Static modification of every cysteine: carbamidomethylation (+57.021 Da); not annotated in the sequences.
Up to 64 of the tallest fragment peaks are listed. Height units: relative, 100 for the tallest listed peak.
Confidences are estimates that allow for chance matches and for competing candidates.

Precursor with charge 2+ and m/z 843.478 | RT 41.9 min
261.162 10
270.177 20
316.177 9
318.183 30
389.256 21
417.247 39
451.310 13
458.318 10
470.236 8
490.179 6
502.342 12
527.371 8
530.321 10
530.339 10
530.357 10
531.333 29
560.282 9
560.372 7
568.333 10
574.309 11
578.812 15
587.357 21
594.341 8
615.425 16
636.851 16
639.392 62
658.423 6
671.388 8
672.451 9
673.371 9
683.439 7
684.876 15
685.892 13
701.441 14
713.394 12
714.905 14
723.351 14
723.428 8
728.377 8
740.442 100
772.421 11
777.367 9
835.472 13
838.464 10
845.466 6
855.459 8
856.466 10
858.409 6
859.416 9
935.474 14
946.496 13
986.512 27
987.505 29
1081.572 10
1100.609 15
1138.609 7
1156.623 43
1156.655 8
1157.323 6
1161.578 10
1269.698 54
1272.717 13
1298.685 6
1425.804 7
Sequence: FLGVLGLMDTPRPAAK (prob. 0.99)
Modified residues: none
Molecular formula: C77H128N20O20S
Explained intensity: 53%
Cleavages seen: 9 of 15
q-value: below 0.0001
Protein: P-type Zn(2+) transporter (CCNA_02811, A0A0H3CA19)
Residues: 489-504
Peak assignments:
740.442  y7
639.392  y6
1269.698  y12
1156.623  y11
417.247  b4
318.183  b3
986.512  y9
389.256  a4
587.357  b6
578.812  y11²⁺
684.876  y13²⁺
946.496  b9
713.394  y14²⁺
502.342  a5
530.339  b5
261.162  b2
1081.572  y10-H2O
470.236  internal DTPR
723.428  y7-NH3
855.459  y8
1425.804  y14
1138.609  y11-H2O

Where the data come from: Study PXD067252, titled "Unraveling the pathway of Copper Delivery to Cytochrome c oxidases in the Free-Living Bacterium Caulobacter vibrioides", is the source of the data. This sample is of Caulobacter vibrioides NA1000 origin. Sample details: strain: NA1000; material: whole cells. The enzyme used for digestion was trypsin. Spectrometer: timsTOF Pro.